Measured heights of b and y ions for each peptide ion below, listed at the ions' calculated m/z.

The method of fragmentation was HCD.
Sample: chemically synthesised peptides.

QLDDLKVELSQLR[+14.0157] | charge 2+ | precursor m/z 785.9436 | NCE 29
- 189.135(12) y1
- 357.177(9) b3
- 472.204(17) b4
- 517.309(12) y4
- 550.345(28) y9++
- 585.288(13) b5
- 607.859(9) y10++
- 630.393(35) y5
- 665.372(12) y11++
- 759.436(65) y6
- 858.504(100) y7
- 986.599(63) y8
- 1099.683(17) y9
- 1214.710(16) y10
- 1329.737(35) y11

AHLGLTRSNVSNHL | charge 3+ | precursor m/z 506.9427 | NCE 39
- 132.102(3) y1
- 209.103(100) b2
- 269.161(22) y2
- 322.187(13) b3
- 379.209(1) b4
- 383.204(2) y3
- 470.236(3) y4
- 475.762(3) b9++
- 568.812(2) b11++
- 569.304(1) y5
- 599.320(9) y11++
- 655.862(4) y12++
- 770.379(2) y7

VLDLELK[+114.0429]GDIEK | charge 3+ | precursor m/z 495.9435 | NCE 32
- 147.113(26) y1
- 213.160(35) b2
- 276.155(22) y2
- 328.187(24) b3
- 389.239(23) y3
- 402.217(9) y6++
- 441.271(3) b4
- 458.759(23) y7++
- 504.266(9) y4
- 523.280(8) y8++
- 561.288(100) y5
- 570.313(6) b5
- 579.822(14) y9++
- 637.335(16) y10++
- 683.397(2) b6
- 693.877(7) y11++
- 803.426(40) y6
- 916.510(34) y7
- 1045.552(27) y8
- 1158.636(5) y9
- 1273.663(2) y10

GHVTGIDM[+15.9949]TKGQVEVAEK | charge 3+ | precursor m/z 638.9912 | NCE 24
- 195.088(57) b2
- 294.156(43) b3
- 618.319(29) y11++
- 760.885(14) y14++
- 811.409(86) y15++
- 860.943(100) y16++

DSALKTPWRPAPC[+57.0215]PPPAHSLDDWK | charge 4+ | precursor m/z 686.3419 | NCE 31
- 147.113(46) y1
- 203.066(12) b2
- 258.145(8) b5++
- 274.103(31) b3
- 333.192(100) y2
- 387.187(15) b4
- 448.219(8) y3
- 450.714(19) y7++
- 515.282(8) b5
- 563.268(12) y15+++
- 583.285(8) y10++
- 612.330(38) b11++
- 615.302(4) y16+++
- 616.330(19) b6
- 631.812(27) y11++
- 660.857(23) b12++
- 676.330(15) y5
- 709.679(8) y18+++
- 740.872(58) b13++
- 743.362(15) y19+++
- 763.362(35) y6
- 765.716(12) b21+++
- 786.060(8) y20+++
- 789.398(15) b14++
- 804.058(54) b22+++
- 844.398(38) y15++
- 886.451(8) b16++
- 921.970(27) b17++
- 922.449(27) y16++
- 971.458(12) y8
- 1064.015(12) y18++
- 1068.511(31) y9
- 1114.539(8) y19++
- 1165.564(15) y10
- 1262.616(8) y11

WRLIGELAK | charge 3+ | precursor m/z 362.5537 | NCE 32
- 147.113(67) y1
- 218.150(69) y2
- 228.640(2) b3++
- 331.234(36) y3
- 343.188(100) b2
- 450.287(19) y8++
- 456.272(48) b3
- 460.277(6) y4
- 517.298(50) y5
- 626.377(14) b5
- 630.382(3) y6
- 755.420(11) b6

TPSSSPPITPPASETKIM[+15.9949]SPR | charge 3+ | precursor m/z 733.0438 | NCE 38
- 175.119(8) y1
- 199.108(38) b2
- 272.172(9) y2
- 286.140(11) b3
- 359.204(9) y3
- 373.172(5) b4
- 374.213(2) y6++
- 424.737(5) y7++
- 460.204(13) b5
- 506.239(7) y4
- 532.774(5) y9++
- 557.257(9) b6
- 568.292(4) y10++
- 616.819(29) y11++
- 619.323(17) y5
- 665.345(100) y12++
- 715.869(10) y13++
- 747.418(7) y6
- 767.393(10) b8
- 820.937(2) y15++
- 848.466(12) y7
- 869.464(24) y16++
- 977.508(5) y8
- 1064.541(10) y9
- 1135.578(9) y10
- 1232.630(22) y11
- 1329.683(27) y12
- 1430.731(2) y13

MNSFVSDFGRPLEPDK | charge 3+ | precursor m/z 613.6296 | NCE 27
- 147.113(6) y1
- 246.091(36) b2
- 262.140(1) y2
- 333.123(12) b3
- 359.193(26) y3
- 456.251(1) y8++
- 480.191(2) b4
- 488.235(1) y4
- 529.785(15) y9++
- 579.260(1) b5
- 587.299(7) y10++
- 630.815(62) y11++
- 680.349(76) y12++
- 698.372(5) y6
- 753.883(38) y13++
- 797.399(100) y14++
- 854.420(49) y15++
- 911.495(3) y8
- 1058.563(3) y9
- 1173.590(1) y10
- 1260.622(5) y11
- 1359.690(1) y12

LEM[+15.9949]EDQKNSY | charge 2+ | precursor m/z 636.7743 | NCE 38
- 182.081(77) y1
- 243.134(100) b2
- 269.113(60) y2
- 383.156(8) y3
- 390.169(24) b3
- 442.193(4) y7++
- 511.251(50) y4
- 515.711(2) y8++
- 519.212(6) b4
- 580.232(8) y9++
- 634.239(12) b5
- 639.310(18) y5
- 754.337(17) y6
- 762.297(19) b6
- 883.379(12) y7
- 890.392(3) b7
- 1004.435(3) b8
- 1030.415(12) y8
- 1159.457(2) y9

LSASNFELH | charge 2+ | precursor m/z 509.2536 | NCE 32
- 156.077(90) y1
- 201.123(95) b2
- 269.161(70) y2
- 272.160(3) b3
- 330.161(2) y5++
- 359.193(4) b4
- 373.677(3) y6++
- 398.203(30) y3
- 409.196(3) y7++
- 545.272(32) y4
- 659.315(31) y5
- 746.347(71) y6
- 749.346(6) b7
- 817.384(89) y7
- 904.416(100) y8